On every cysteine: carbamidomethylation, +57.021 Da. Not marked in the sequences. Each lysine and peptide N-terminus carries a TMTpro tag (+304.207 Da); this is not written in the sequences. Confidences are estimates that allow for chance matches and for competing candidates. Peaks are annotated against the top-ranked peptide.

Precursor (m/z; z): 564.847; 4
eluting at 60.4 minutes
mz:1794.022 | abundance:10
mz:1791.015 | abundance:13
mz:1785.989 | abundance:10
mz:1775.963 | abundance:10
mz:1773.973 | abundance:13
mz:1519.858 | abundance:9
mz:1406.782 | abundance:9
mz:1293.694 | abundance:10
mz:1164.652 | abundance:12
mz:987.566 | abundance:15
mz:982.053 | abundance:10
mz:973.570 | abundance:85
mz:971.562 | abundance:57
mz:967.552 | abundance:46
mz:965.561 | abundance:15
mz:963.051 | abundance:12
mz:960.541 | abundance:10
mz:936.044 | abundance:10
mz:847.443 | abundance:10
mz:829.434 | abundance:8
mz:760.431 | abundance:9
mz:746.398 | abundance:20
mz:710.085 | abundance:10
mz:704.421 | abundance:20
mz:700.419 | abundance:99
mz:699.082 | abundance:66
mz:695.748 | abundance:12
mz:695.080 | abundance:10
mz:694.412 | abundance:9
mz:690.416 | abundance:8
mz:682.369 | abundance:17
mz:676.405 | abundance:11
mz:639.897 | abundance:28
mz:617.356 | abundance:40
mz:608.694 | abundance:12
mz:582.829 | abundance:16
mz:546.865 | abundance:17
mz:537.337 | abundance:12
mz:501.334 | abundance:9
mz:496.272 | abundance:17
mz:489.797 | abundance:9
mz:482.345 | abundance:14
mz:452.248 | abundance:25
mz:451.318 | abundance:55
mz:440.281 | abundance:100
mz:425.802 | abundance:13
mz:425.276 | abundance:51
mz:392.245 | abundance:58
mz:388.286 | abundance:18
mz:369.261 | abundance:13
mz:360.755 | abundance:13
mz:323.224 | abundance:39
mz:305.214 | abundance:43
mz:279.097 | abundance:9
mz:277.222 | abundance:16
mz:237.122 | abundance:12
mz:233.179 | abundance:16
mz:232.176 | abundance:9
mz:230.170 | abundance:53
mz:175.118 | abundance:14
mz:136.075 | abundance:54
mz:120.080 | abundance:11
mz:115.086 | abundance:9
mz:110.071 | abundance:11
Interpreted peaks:
- cleaved tag, 305.214
- y3(2+), 360.755
- b1(2+), 369.261
- y4(2+), 425.276
- b2(2+), 425.802
- y1, 451.318
- b3(2+), 482.345
- y5(2+), 489.797
- b4(2+), 546.865
- y7(2+), 582.829
- b6(2+), 639.897
- b7(2+), 704.421
- y10(2+), 760.431
- y7, 1164.652
- y8, 1293.694
- y9, 1406.782
- y10, 1519.858
Proposed sequence: KLLEGEEERLK
How sure: confident, 99%
PTMs: only the fixed ones
Chemical formula: C82[13C]21H177N19[15N]6O29
Calculated monoisotopic mass: 2255.3671 Da
Backbone bonds with an ion: 8 of 10
Observed mass: 2255.359 Da
Residues the ladder does not order: G5-E6, R9-L10

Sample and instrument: The biological source of the sample is Homo sapiens. Protease for the digest: trypsin. The instrument in this experiment was Orbitrap Exploris 480; ions were fragmented by HCD.